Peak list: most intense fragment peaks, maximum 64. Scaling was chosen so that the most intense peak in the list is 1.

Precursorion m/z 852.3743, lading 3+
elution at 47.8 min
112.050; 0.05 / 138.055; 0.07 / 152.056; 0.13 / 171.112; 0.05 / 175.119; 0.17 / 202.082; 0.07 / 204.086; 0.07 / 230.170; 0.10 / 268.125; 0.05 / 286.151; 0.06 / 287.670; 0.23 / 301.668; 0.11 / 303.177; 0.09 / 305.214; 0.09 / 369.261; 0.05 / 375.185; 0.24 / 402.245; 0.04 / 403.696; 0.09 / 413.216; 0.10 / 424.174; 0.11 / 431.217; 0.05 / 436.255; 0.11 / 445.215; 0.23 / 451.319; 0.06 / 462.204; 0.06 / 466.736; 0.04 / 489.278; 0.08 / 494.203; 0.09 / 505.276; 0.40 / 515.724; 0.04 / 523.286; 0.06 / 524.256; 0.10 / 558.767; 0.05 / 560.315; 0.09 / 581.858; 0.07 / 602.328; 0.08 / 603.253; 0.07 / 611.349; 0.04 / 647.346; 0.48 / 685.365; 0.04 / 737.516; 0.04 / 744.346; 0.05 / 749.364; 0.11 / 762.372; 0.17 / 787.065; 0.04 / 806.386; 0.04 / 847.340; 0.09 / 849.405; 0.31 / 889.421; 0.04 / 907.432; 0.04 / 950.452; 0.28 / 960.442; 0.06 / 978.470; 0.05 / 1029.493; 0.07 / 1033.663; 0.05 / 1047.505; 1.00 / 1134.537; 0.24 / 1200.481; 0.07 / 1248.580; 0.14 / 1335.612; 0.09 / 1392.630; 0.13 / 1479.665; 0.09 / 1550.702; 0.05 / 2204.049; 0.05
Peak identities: 1047.51: y_10+; 647.35: y_6+; 505.28: b_2-H3PO4+; 849.41: y_8+; 950.45: y_9+; 1134.54: y_11+; 762.37: y_7+; 175.12: y_1+; 1248.58: y_12+; 1392.63: y_14+; 436.26: b_1+; 749.36: b_4-H3PO4+; 524.26: y_10++; 847.34: b_4+; 303.18: y_2+; 1479.67: y_15+; 560.32: y_5+; 1335.61: y_13+; 305.21: intact tag; 489.28: y_4+; 602.33: b_3-H3PO4+; 1029.49: y_10-H2O+; 202.08: int SN; 603.25: b_2+; 286.15: y_2-NH3+; 978.47: b_7-H3PO4+; 558.77: y_11-H2O++; 1550.70: y_16+; 907.43: b_6-H3PO4+; 806.39: b_5-H3PO4+; 402.25: y_3+
First choice: [+304.2071]-MS[+79.9663]PM[+15.9949]GTASGSNSPTSDSASVQR
Conf.: 0.99
Modifications: a TMTpro tag on the N-terminus, phosphorylation on S2 and oxidation on M4
Theoretical neutral mass: 2554.1001 Da
Mass error: +0.4 ppm
Matched intensity: 65%
Source protein: AN1-type zinc finger protein 5 (Zfand5, O88878)
Protein positions: 47-68
Neutral mass: 2554.101 Da
Stretches of unproven order: P3-M4, G5-T6

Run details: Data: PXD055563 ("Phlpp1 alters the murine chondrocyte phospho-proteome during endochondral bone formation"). Sample from Mus musculus. Recorded for this sample: material: chondrocytes; extract: phosphopeptide enriched (Fe-NTA); fraction: 03. Protease: trypsin. Instrument for these spectra: Orbitrap Fusion Lumos.